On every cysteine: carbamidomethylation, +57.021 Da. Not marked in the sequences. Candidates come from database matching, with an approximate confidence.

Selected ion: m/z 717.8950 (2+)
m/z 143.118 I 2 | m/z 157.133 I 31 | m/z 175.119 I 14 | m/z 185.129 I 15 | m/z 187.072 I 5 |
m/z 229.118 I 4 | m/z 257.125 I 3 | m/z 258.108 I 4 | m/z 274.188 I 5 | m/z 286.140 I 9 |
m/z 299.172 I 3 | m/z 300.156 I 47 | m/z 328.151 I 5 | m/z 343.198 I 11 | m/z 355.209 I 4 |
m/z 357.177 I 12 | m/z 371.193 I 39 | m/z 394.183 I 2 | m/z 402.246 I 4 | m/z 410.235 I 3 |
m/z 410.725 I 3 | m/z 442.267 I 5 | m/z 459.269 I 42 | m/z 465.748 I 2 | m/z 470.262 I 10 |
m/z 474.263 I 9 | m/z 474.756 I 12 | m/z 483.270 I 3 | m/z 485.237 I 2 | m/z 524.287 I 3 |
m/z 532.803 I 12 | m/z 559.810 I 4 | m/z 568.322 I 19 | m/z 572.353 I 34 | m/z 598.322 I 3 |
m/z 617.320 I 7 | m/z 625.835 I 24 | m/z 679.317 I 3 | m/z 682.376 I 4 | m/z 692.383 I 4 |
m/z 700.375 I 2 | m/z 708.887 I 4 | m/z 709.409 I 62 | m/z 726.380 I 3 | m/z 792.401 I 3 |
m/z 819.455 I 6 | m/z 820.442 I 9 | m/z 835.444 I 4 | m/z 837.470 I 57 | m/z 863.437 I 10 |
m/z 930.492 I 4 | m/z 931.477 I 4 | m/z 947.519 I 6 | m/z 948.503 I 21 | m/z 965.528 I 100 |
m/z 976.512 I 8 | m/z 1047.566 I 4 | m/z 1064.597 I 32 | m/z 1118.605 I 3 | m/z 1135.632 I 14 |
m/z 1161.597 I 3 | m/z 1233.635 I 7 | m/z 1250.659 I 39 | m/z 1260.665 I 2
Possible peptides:
1) AIDAVQQHLGQVR (0.99)
Intensity explained: 91%
Bonds covered: 12 of 12
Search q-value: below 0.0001
From protein: Rhoptry neck protein RON3 (RON3, S8EX30)
Protein positions: 1435-1447
Species: Toxoplasma gondii
Measured neutral mass: 1433.775 Da
Stretches of unproven order: none
Assigned peaks: 175.119 y1+, 274.188 y2+, 402.246 y3+, 459.269 y4+, 572.353 y5+, 709.409 y6+, 355.209 y6++, 837.470 y7+, 965.528 y8+, 483.270 y8++, 1064.597 y9+, 532.803 y9++, 1135.632 y10+, 568.322 y10++, 1250.659 y11+, 625.835 y11++, 682.376 y12++, 185.129 b2+, 300.156 b3+, 371.193 b4+, 470.262 b5+, 598.322 b6+, 726.380 b7+, 863.437 b8+, 1161.597 b11+, 1260.665 b12+, 692.383 y6-NH3+, 820.442 y7-NH3+, 410.725 y7-NH3++, 948.503 y8-NH3+, 474.756 y8-NH3++, 1047.566 y9-NH3+, 524.287 y9-NH3++, 1118.605 y10-NH3+, 559.810 y10-NH3++, 1233.635 y11-NH3+, 617.320 y11-NH3++, 157.133 a2+, 343.198 a4+, 442.267 a5+, 835.444 a8+, 708.887 precursor-H2O++, 187.072 int DA, 229.118 int ID, 257.125 int QQ, 286.140 int DAV, 299.172 int AVQ, 394.183 int QQH

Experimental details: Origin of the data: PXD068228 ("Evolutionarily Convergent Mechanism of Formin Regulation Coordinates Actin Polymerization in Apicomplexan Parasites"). Sample from Toxoplasma gondii ME49. Conditions of this sample: strain: ME49; extract: in-gel tryptic digest. The protease used was trypsin. Analysis was carried out on Orbitrap Eclipse.